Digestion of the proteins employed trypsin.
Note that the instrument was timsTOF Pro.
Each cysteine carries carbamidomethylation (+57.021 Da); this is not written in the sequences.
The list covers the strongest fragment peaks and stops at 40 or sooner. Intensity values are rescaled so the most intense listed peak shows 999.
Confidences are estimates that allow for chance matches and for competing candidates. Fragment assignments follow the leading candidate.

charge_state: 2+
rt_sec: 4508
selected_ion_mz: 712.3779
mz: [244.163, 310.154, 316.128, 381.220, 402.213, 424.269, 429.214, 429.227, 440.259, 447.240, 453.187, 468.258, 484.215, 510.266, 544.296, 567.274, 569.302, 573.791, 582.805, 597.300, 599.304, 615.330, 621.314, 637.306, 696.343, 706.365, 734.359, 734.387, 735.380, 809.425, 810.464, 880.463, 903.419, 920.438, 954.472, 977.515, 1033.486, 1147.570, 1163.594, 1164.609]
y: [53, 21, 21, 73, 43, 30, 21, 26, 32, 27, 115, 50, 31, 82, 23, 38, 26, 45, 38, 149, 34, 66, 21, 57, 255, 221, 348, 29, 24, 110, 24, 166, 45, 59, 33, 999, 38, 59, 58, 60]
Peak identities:
244.163: y(2)+ +PK
381.220: y(3)+ +H
510.266: y(4)+ +E
696.343: y(5)+ +W
809.425: y(6)+ +I
880.463: y(7)+ +A
977.515: y(8)+ +P
1163.594: y(9)+ +W
447.240: b(3)+ +FLW
544.296: b(4)+ +P
615.330: b(5)+ +A
573.791: y(9)-NH3++
429.227: b(3)-H2O+
316.128: WE internal
429.214: IWE internal
453.187: WEH internal
468.258: LWPA internal
597.300: PAIWE internal
734.359: PAIWEH internal
Ranked matches:
  FLWPAIWEHPK [0.99]
PTMs: none
Formula: C73H98N16O14
Calculated mass: 1422.7448 Da
Intensity explained: 74%
Cleavages seen: 8 of 10
Source protein: Inter-alpha-trypsin inhibitor heavy chain H3-like isoform X1 (LOC113110944, A0A6P6QFU2)
Residues: 809-819
Observed mass: 1422.741 Da
Stretches of unproven order: F1-L2, P10-K11